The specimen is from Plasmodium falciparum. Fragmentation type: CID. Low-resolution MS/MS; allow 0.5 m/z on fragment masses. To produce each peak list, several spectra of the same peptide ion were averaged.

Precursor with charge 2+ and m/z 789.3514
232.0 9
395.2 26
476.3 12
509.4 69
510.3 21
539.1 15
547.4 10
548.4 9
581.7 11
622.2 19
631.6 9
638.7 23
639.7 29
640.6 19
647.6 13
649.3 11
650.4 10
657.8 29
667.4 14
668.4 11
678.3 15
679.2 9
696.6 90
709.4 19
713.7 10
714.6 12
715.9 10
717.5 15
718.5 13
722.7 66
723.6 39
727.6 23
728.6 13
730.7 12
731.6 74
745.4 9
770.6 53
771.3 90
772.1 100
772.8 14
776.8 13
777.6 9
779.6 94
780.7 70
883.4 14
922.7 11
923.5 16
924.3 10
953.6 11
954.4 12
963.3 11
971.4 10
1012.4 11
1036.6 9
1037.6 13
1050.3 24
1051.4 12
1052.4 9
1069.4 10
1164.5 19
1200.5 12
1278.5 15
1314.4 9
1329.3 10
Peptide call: SVINNS(+79.97)SSSINYGR
Assignment confidence: 0.80
Lower-ranked matches: SVINNSS(+79.97)SSINYGR 0.15
Peak assignments (top candidate):
y2 232.0
y3 395.2
y4 509.4
y5 622.2
b6-NH3 678.3
y12^2+ 696.6
y6 709.4
b8-H3PO4 771.3
y8 883.4
b10-H3PO4 971.4
y9 1050.3
b10 1069.4
y10 1164.5
y11 1278.5